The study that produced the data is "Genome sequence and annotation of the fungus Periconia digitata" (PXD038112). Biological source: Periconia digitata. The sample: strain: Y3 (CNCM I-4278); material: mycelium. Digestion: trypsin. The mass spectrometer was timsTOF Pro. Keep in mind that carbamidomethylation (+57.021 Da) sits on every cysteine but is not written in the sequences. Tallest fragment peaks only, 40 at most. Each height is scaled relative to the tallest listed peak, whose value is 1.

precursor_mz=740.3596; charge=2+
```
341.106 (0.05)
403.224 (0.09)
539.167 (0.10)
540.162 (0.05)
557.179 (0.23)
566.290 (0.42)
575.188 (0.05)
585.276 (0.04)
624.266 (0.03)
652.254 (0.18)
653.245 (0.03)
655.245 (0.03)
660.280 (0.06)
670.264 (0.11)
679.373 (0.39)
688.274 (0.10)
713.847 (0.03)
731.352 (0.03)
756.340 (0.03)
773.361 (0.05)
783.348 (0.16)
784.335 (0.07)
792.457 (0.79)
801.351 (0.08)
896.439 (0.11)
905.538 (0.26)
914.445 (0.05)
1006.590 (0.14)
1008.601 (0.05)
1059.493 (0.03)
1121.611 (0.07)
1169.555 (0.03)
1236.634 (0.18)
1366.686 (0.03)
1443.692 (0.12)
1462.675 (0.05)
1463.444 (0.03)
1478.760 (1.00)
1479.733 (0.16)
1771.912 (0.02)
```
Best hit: ENDDTILLYIDR (0.99)
Mods: none; Formula: C64H102N16O24; Bond coverage: 8 of 11; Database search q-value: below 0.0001; Protein: 3-isopropylmalate dehydratase (PDIGIT_LOCUS10583, A0A9W4UJR9); Location: 25-36; Residues whose order the peaks leave open: E1-N2, I10-R12
Interpreted peaks:
```
341.106 (0.05) b_3-H2O+
403.224 (0.09) y_3+
539.167 (0.10) ?
540.162 (0.05) ?
557.179 (0.23) b_5-H2O+
566.290 (0.42) y_4+
575.188 (0.05) b_5+
585.276 (0.04) ?
624.266 (0.03) ?
652.254 (0.18) ?
653.245 (0.03) ?
655.245 (0.03) ?
660.280 (0.06) a_6+
670.264 (0.11) b_6-H2O+
679.373 (0.39) y_5+
688.274 (0.10) b_6+
713.847 (0.03) ?
731.352 (0.03) prec-H2O++
756.340 (0.03) ?
773.361 (0.05) a_7+
783.348 (0.16) b_7-H2O+
784.335 (0.07) b_7-NH3+
792.457 (0.79) y_6+
801.351 (0.08) b_7+
896.439 (0.11) b_8-H2O+
905.538 (0.26) y_7+
914.445 (0.05) b_8+
1006.590 (0.14) y_8+
1008.601 (0.05) ?
1059.493 (0.03) b_9-H2O+
1121.611 (0.07) y_9+
1169.555 (0.03) ?
1236.634 (0.18) y_10+
1366.686 (0.03) ?
1443.692 (0.12) ?
1462.675 (0.05) ?
1463.444 (0.03) ?
1478.760 (1.00) ?
1479.733 (0.16) ?
1771.912 (0.02) ?
```